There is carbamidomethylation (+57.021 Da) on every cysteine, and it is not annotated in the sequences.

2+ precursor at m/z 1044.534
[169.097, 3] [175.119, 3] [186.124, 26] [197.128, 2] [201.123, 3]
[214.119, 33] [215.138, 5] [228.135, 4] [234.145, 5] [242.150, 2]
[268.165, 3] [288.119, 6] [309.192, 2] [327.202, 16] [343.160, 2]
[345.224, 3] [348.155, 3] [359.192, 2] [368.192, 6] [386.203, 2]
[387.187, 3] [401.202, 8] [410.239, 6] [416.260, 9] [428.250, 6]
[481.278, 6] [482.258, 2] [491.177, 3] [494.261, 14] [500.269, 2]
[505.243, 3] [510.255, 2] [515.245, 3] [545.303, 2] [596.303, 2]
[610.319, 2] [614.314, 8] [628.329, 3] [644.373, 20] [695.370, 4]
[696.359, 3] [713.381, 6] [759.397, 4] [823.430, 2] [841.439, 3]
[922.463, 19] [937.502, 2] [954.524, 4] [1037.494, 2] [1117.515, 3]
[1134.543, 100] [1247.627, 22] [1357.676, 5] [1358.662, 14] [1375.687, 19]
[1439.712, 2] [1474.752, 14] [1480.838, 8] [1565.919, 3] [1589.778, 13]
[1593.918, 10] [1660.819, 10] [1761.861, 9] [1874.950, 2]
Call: NVITADVQIPDYDVEAGLR (near certain)
Modified residues: none
Molecular formula: C91H146N24O32
Share of listed intensity explained: 85%
Backbone bonds with an ion: 16 of 18
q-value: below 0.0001
Measured neutral mass: 2087.053 Da
Order taken from the database: N1-V2, G17-L18
Ion assignments: y1 at 175.119, a2 at 186.124, int(IT-H2O) at 197.128, b2 at 214.119, int(IT) at 215.138, int(VQ) at 228.135, int(QI) at 242.150, int(TAD) at 288.119, b3-H2O at 309.192, b3 at 327.202, int(DVQ) at 343.160, y3 at 345.224, int(TADV) at 387.187, int(ITAD) at 401.202, b4-H2O at 410.239, y4 at 416.260, b4 at 428.250, b5-H2O at 481.278, b5-NH3 at 482.258, int(PDYD) at 491.177, y5 at 545.303, b6-H2O at 596.303, b6 at 614.314, y6 at 644.373, b7-H2O at 695.370, b7-NH3 at 696.359, b7 at 713.381, y7 at 759.397, b8-H2O at 823.430, b8 at 841.439, y8 at 922.463, b9-NH3 at 937.502, b9 at 954.524, y9 at 1037.494, y10-NH3 at 1117.515, y10 at 1134.543, y11 at 1247.627, y12-H2O at 1357.676, y12-NH3 at 1358.662, y12 at 1375.687, y13 at 1474.752, y14 at 1589.778, y15 at 1660.819, y16 at 1761.861, y17 at 1874.950

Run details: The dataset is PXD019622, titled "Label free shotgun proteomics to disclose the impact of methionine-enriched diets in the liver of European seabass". Species of origin: Dicentrarchus labrax. The sample: material: liver; time: 85 days of feeding. The protease here was trypsin. Acquisition instrument: Q Exactive.